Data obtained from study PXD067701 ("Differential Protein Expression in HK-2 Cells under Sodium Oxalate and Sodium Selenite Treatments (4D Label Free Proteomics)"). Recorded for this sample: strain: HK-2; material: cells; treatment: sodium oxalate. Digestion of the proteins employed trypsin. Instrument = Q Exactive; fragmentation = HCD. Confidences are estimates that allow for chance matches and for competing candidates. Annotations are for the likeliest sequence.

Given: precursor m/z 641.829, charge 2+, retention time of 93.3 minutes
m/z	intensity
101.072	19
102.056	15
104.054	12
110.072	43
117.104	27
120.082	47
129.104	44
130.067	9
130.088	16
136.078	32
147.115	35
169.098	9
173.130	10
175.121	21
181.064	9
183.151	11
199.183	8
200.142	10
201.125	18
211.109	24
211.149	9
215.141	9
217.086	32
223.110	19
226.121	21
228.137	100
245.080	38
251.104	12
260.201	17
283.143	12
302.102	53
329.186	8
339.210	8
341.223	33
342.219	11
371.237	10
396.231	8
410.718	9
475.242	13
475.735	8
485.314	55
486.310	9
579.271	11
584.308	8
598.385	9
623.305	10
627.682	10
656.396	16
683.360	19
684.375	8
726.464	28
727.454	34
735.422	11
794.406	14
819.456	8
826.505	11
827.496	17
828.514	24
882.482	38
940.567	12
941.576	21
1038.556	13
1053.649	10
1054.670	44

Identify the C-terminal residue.
Lysine, written K.

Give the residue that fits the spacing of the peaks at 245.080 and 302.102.
The two peaks differ by 57.022; this matches glycine (G), residue mass 57.021.

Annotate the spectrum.
147.115: y1, 260.201: y2, 735.422: y6, 882.482: y7, 1038.556: y9, 584.308: y10^2+, 245.080: b2, 302.102: b3, 129.104: y1-H2O, 130.088: y1-NH3, 217.086: a2, 102.056: Imm-E, 120.082: Imm-F

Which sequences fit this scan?
DEGVFDNFVLK
Confidence: very strong

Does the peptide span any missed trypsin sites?
None were missed.

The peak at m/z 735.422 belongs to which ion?
The ion y6 gives the peak at m/z 735.422; it corresponds to the last 6 residues (DNFVLK), charge 1+.

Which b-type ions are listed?
b2 and b3.